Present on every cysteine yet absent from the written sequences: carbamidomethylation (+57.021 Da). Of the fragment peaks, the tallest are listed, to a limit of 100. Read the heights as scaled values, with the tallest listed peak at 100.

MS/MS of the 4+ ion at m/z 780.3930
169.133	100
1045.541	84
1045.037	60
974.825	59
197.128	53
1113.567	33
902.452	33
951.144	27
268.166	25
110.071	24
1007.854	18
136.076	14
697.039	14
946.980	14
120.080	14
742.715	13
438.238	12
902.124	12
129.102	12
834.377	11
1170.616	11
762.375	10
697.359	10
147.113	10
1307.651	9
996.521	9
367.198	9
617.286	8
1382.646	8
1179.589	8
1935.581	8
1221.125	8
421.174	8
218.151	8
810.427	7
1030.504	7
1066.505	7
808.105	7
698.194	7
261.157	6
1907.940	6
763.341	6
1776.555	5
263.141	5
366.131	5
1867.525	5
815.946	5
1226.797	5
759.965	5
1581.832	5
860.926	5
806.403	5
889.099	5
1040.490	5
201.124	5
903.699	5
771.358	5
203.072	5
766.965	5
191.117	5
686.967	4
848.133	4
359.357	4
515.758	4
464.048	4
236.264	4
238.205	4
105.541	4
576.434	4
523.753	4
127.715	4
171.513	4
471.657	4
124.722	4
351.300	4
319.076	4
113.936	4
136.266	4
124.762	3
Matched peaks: y1 +K (147.113), y3 +GY (367.198), y4 +A (438.238), y15^2+ (810.427), y17^2+ +CL (946.980), y18^2+ +V (996.521), y19^2+ +P (1045.037), y19^3+ (697.039), y20^2+ +H (1113.567), y20^3+ (742.715), y24^3+ (902.124), y25^3+ +F (951.144), y26^3+ +A (974.825), y27^3+ +V (1007.854), b2 +PV (197.128), b3 +A (268.166), b6 +FSD (617.286), b9 +YIH (1030.504), b9^2+ (515.758), y1-H2O (129.102), b18-H2O^2+ (1040.490), a2 (169.133), int(SL) (201.124), int(SDY) (366.131), int(AFSD) (421.174), imm(H) (110.071), imm(F) (120.080), imm(Y) (136.076), y24^3+ 13C (902.452), y19^2+ 13C (1045.541)
Peptide call: PVAFSDYIHPVCLPDRETAASLLQAGYK (highly likely, 90%)
Modified residues: only the fixed ones; Molecular formula: C141H216N36O42S; Precursor error: -5.3 ppm; Matched intensity: 72%; Bond coverage: 13 of 27; Organism: Homo sapiens

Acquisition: Species sampled: Homo sapiens. The proteins underwent trypsin digestion. The peptide ions were fragmented by HCD.